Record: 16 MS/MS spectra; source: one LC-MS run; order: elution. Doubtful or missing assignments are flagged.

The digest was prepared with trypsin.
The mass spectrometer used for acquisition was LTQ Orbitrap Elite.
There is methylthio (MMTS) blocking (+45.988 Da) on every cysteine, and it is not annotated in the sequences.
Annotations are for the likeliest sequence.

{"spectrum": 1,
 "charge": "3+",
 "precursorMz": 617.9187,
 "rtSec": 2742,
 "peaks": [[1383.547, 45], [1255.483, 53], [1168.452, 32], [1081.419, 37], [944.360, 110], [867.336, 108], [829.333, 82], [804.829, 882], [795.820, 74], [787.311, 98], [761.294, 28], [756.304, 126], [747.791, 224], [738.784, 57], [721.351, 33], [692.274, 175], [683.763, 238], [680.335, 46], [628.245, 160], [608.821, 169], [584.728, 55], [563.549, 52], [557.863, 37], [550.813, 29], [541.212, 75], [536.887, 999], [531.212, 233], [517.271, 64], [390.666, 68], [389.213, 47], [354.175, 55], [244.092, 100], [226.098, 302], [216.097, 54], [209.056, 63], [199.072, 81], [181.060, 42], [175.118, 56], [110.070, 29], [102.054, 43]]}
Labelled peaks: none made
First choice: not identified

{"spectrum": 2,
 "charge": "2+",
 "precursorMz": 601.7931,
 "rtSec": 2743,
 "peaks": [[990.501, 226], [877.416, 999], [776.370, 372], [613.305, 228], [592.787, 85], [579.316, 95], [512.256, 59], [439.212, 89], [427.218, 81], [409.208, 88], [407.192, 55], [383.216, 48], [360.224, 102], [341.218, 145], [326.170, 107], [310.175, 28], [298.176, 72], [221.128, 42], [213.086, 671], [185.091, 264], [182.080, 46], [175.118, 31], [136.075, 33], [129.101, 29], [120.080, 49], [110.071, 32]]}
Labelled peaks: y1 at 175.118, y3 at 383.216, y4 at 512.256, y5 at 613.305, y6 at 776.370, y7 at 877.416, y7++ at 439.212, y8 at 990.501, b2 at 213.086, b3 at 326.170, b4 at 427.218, b4-H2O at 409.208, a2 at 185.091, a3 at 298.176, prec-H2O++ at 592.787, imm(H) at 110.071, imm(Y) at 136.075
First choice: [+26.0157]-DAITYTEHAR
Confidence: probable

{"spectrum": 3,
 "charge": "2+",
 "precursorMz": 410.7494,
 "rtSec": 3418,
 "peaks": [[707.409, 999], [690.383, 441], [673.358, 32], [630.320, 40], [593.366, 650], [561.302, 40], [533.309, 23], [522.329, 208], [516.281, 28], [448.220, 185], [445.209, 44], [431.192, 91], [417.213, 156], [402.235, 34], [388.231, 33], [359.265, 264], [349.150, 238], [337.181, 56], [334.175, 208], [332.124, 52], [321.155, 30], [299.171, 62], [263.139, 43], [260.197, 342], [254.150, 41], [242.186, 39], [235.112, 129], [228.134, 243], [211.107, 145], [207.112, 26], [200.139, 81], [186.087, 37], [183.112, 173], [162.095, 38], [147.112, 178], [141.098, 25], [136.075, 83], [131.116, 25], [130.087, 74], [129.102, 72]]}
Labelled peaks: y1 at 147.112, y2 at 260.197, y3 at 359.265, y5 at 593.366, y6 at 707.409, b2 at 228.134, b5 at 561.302, y1-H2O at 129.102, y1-NH3 at 130.087, y2-H2O at 242.186, y6-NH3 at 690.383, b2-NH3 at 211.107, b4-NH3 at 445.209, a2 at 200.139, a5 at 533.309, prec-NH3++ at 402.235, SFV internal at 334.175, NSF internal at 349.150, NSFV internal at 448.220
First choice: INSFVIK
Confidence: likely

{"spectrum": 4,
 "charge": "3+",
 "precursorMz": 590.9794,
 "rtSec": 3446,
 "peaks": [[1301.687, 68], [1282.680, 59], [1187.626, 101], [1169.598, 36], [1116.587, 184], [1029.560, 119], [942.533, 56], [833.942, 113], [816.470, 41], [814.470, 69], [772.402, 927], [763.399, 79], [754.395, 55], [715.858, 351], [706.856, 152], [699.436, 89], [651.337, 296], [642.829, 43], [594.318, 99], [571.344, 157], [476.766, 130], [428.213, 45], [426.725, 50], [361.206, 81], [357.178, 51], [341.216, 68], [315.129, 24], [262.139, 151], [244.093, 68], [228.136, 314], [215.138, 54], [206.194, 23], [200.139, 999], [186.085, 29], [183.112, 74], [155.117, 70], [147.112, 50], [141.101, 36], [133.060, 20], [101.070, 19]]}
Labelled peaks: none made
First choice: unassigned

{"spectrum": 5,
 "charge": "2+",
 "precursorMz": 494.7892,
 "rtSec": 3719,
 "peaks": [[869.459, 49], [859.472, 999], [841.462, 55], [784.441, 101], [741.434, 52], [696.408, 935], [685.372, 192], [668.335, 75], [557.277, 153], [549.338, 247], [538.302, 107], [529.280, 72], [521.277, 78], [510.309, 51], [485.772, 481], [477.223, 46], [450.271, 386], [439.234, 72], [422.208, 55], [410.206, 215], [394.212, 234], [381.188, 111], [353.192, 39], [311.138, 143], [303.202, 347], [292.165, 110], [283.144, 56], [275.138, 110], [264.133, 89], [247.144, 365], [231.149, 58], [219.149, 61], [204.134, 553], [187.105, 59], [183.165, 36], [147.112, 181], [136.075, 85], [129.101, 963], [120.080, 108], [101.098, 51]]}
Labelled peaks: y1 at 147.112, y2 at 204.134, y3 at 303.202, y4 at 450.271, y5 at 549.338, y6 at 696.408, y7 at 859.472, b2 at 292.165, b3 at 439.234, b4 at 538.302, b5 at 685.372, b6 at 784.441, b7 at 841.462, y1-H2O at 129.101, y2-NH3 at 187.105, b2-NH3 at 275.138, b3-NH3 at 422.208, b4-NH3 at 521.277, b5-NH3 at 668.335, a4 at 510.309, prec-NH3++ at 485.772, FV-CO internal at 219.149, FV internal at 247.144, YF-CO internal at 283.144, YF internal at 311.138, FVF internal at 394.212, YFV internal at 410.206, YFVF internal at 557.277, imm(F) at 120.080, imm(Y) at 136.075
First choice: KYFVFVGK with an M+1 precursor
Confidence: confident
Molecular formula: C51H74N10O10

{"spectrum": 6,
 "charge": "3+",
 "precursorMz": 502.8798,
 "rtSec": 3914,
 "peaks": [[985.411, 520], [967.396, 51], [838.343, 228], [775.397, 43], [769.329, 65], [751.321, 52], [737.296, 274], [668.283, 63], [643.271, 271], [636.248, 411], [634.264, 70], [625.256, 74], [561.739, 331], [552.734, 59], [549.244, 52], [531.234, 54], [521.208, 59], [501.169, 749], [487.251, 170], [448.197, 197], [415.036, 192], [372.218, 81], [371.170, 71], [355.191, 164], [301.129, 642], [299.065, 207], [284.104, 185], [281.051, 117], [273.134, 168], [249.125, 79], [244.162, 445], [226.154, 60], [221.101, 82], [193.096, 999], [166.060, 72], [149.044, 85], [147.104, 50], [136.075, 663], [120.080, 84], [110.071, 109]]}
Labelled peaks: y2 at 244.162, y4 at 487.251, y5 at 636.248, y6 at 737.296, y7 at 838.343, y8 at 985.411, y9++ at 561.739, y10++ at 643.271, b5 at 668.283, b6 at 769.329, y2-H2O at 226.154, y8-H2O at 967.396, y9-H2O++ at 552.734, y10-H2O++ at 634.264, b6-H2O at 751.321, a2 at 193.096, FT internal at 249.125, YH-CO internal at 273.134, YH internal at 301.129, YHF internal at 448.197, YHFT internal at 549.244, imm(H) at 110.071, imm(F) at 120.080, imm(Y) at 136.075
First choice: GYYHFTTCDQPK with an M+1 precursor
Confidence: confident
Molecular formula: C67H92N16O20S2

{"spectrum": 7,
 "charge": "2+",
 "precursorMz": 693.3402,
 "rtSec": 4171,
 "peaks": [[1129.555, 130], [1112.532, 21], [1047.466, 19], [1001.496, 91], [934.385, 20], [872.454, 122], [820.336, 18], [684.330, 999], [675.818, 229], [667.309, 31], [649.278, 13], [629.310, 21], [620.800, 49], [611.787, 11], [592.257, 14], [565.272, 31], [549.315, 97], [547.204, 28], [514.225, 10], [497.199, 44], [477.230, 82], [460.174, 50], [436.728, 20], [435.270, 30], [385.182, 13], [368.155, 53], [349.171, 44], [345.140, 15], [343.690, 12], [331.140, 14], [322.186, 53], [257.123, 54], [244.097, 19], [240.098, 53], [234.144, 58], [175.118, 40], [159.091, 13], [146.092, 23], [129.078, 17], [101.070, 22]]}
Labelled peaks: none made
First choice: unassigned

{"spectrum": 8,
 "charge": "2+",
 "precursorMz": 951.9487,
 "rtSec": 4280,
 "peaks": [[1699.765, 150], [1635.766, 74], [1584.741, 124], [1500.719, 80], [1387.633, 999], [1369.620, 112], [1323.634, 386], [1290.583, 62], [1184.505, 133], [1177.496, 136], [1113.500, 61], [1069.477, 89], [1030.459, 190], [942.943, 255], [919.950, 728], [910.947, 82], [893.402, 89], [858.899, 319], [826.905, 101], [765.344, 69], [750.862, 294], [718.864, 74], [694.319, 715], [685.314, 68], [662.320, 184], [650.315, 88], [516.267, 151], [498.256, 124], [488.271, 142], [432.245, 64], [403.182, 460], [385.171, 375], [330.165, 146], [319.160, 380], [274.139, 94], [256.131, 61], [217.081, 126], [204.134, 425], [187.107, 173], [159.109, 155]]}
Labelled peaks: y10 at 1290.583, y11 at 1387.633, y11++ at 694.319, y12 at 1500.719, y12++ at 750.862, b4 at 403.182, b5 at 516.267, y11-CH4SO at 1323.634, y11-H2O at 1369.620, y11-CH4SO++ at 662.320, y11-H2O++ at 685.314, y12-CH4SO++ at 718.864, y13-NH3 at 1584.741, y15-H2O++ at 893.402, b4-H2O at 385.171, b5-H2O at 498.256, a2 at 187.107, a3 at 274.139, a5 at 488.271, prec-CH4SO++ at 919.950, prec-H2O++ at 942.943
First choice: VDSTIPFEFMM[+15.9949]LVN[+0.9840]DK
Confidence: unlikely
Lower-ranked matches: VDSTIPFEFM[+15.9949]MLVN[+0.9840]DK [unlikely]
Localization is not certain.

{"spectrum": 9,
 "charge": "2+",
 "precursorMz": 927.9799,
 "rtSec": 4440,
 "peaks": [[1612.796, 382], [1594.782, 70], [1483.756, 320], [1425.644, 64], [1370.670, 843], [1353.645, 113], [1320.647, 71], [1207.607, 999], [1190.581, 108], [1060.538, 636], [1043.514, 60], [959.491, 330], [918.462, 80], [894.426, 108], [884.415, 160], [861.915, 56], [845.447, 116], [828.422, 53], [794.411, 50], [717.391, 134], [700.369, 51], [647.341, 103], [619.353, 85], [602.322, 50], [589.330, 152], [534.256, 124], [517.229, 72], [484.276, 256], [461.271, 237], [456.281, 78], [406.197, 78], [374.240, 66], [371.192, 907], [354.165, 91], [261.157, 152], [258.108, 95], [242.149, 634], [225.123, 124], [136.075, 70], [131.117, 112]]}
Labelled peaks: y2 at 261.157, y3 at 374.240, y4 at 461.271, y5 at 589.330, y6 at 717.391, y7 at 845.447, y8 at 959.491, y9 at 1060.538, y10 at 1207.607, y11 at 1370.670, y12 at 1483.756, y13 at 1612.796, b2 at 242.149, b3 at 371.192, b4 at 484.276, b5 at 647.341, b6 at 794.411, y6-NH3 at 700.369, y7-NH3 at 828.422, y9-NH3 at 1043.514, y10-NH3 at 1190.581, y11-NH3 at 1353.645, y13-H2O at 1594.782, b2-NH3 at 225.123, b3-NH3 at 354.165, a4 at 456.281, prec-H2O++ at 918.462, QE internal at 258.108, ELY internal at 406.197, QELY internal at 534.256, imm(Y) at 136.075
First choice: LQELYFTNQQQSLNK with an M+1 precursor
Confidence: probable
Molecular formula: C82H128N22O27

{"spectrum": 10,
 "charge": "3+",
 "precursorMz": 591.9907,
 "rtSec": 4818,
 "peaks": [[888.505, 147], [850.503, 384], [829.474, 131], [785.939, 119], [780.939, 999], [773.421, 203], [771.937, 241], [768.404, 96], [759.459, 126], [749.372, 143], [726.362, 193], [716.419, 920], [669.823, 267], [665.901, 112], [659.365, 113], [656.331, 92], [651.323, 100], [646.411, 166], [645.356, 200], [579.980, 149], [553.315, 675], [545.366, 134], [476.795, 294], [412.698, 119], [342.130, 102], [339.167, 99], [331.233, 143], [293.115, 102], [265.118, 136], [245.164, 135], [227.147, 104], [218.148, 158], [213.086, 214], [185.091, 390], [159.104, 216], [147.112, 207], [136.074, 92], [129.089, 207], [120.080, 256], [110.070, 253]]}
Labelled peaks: y1 at 147.112, y2 at 218.148, y3 at 331.233, y5 at 545.366, y6 at 646.411, y8 at 850.503, y12++ at 665.901, y13++ at 716.419, y14++ at 780.939, y15++ at 829.474, y15+++ at 553.315, b2 at 213.086, b3 at 342.130, b7++ at 412.698, y14-H2O++ at 771.937, a2 at 185.091, imm(F) at 120.080
First choice: DPETRPQVGFTTILAK with an M+1 precursor
Confidence: confident
Molecular formula: C79H129N21O25

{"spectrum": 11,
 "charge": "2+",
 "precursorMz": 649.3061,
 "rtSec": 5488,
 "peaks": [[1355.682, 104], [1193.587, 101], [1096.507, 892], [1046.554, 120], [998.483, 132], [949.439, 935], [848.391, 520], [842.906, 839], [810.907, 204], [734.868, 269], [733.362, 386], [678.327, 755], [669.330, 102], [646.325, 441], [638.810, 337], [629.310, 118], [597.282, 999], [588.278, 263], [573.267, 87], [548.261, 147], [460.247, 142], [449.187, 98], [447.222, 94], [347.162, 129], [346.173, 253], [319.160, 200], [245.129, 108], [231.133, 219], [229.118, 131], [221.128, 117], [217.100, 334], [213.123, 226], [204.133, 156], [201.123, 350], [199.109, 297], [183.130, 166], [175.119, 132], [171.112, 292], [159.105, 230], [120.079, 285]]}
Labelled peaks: y1 at 175.119, y3 at 347.162, y4 at 460.247, y5 at 646.325, y6 at 733.362, y7 at 848.391, y8 at 949.439, y9 at 1096.507, y10++ at 597.282, b2 at 199.109, b3 at 346.173, b4 at 447.222, y5-NH3 at 629.310, y10-H2O++ at 588.278, a2 at 171.112, prec-H2O++ at 638.810, PF internal at 245.129, imm(F) at 120.079
First choice: TPFTDSWLGDR with an M+3 precursor
Confidence: probable
Molecular formula: C58H83N15O19

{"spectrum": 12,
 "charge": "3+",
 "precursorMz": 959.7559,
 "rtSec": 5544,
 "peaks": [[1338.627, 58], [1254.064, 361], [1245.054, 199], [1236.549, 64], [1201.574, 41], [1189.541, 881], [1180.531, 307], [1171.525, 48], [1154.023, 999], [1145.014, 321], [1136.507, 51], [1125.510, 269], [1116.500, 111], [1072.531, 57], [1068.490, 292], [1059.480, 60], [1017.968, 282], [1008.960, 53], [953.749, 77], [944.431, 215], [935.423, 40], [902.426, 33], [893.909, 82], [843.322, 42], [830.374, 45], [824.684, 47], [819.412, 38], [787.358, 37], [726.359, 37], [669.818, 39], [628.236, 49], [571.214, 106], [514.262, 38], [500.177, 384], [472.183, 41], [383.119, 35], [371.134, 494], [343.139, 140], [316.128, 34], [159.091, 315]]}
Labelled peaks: y4 at 514.262, y7 at 902.426, y9 at 1072.531, y10 at 1201.574, y11 at 1338.627, y11++ at 669.818, y12++ at 726.359, y14++ at 819.412, y15++ at 893.909, y16++ at 944.431, y17++ at 1017.968, y18++ at 1068.490, y19++ at 1125.510, y20++ at 1154.023, y21++ at 1189.541, y22++ at 1254.064, b3 at 371.134, b4 at 500.177, b5 at 571.214, b6 at 628.236, b8 at 843.322, y16-H2O++ at 935.423, y17-H2O++ at 1008.960, y18-H2O++ at 1059.480, y19-H2O++ at 1116.500, y20-H2O++ at 1145.014, y21-H2O++ at 1180.531, y22-H2O++ at 1245.054, a3 at 343.139, a4 at 472.183, prec-H2O+++ at 953.749, WE internal at 316.128, imm(W) at 159.091
First choice: SN[-17.0265]WEAGNTFTCSVLHEGLHNHHTEK
Confidence: likely

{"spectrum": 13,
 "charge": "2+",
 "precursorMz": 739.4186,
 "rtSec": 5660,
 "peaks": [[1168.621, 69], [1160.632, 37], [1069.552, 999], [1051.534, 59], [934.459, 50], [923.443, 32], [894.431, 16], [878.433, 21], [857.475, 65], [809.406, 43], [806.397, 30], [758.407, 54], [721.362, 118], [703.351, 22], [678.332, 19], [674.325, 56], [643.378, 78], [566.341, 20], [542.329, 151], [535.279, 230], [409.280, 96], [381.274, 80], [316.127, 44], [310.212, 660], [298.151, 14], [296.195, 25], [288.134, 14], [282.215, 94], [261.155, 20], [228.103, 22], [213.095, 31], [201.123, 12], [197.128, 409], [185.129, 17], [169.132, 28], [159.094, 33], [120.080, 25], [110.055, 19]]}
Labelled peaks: y2 at 261.155, y10 at 1069.552, y10++ at 535.279, y11 at 1168.621, b2 at 197.128, b3 at 310.212, b4 at 409.280, y10-H2O at 1051.534, a2 at 169.132, a3 at 282.215
First choice: [+26.0157]-LGIVPEVDTPAVNK
Confidence: possible

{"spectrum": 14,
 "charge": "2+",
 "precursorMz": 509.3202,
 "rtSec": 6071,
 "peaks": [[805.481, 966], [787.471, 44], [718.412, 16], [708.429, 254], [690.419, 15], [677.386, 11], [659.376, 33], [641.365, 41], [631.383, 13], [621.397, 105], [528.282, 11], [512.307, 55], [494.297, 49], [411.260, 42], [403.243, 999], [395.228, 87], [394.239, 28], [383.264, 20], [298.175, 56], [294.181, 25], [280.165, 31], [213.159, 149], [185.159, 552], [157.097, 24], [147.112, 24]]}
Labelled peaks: y1 at 147.112, y2 at 294.181, y3 at 395.228, y5 at 621.397, y6 at 708.429, y7 at 805.481, y7++ at 403.243, b2 at 213.159, y6-H2O at 690.419, y7-H2O at 787.471, y7-H2O++ at 394.239, IPS-H2O internal at 280.165, IPS internal at 298.175, IPSL internal at 411.260, PSLLT internal at 512.307, PSLLTF internal at 659.376
First choice: VIPSLLTFK
Confidence: confident
Molecular formula: C50H84N10O12

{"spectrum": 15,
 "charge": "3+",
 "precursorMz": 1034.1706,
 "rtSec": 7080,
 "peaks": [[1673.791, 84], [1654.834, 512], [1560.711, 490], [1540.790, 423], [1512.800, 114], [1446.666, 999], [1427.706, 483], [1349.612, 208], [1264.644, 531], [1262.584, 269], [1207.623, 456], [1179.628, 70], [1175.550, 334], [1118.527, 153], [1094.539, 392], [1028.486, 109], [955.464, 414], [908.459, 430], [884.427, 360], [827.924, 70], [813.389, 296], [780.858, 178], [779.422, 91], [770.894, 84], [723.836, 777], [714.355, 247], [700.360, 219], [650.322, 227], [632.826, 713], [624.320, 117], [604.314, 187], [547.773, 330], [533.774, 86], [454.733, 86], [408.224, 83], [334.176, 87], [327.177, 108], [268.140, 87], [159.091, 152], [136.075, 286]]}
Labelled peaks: b2 at 327.177, b7 at 779.422, b8 at 908.459, b8++ at 454.733, b9 at 1094.539, b9++ at 547.773, b10 at 1207.623, b10++ at 604.314, b11 at 1264.644, b11++ at 632.826, a10 at 1179.628, prec-NH3+++ at 1028.486, imm(Y) at 136.075, imm(W) at 159.091
First choice: [+42.0106]-QRPGQGLEWIGRIAPGSGSTYYNEM[+15.9949]FK
Confidence: unlikely
Lower-ranked matches: [+42.0106]-QRPGQGLEWIGRIAP[+15.9949]GSGSTYYNEMFK [unlikely]
Localization is not certain.

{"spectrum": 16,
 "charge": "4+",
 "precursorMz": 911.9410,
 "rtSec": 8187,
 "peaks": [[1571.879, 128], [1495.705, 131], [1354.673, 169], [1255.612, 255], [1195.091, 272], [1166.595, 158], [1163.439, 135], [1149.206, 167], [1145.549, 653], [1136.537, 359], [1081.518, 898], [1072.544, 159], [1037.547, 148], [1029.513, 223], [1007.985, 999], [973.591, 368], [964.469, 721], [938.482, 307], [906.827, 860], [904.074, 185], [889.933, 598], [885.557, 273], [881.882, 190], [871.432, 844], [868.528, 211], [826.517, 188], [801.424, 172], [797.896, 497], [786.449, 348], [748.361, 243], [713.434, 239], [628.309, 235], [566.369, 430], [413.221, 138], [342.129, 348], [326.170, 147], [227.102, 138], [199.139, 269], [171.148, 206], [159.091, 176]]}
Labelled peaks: none made
First choice: unassigned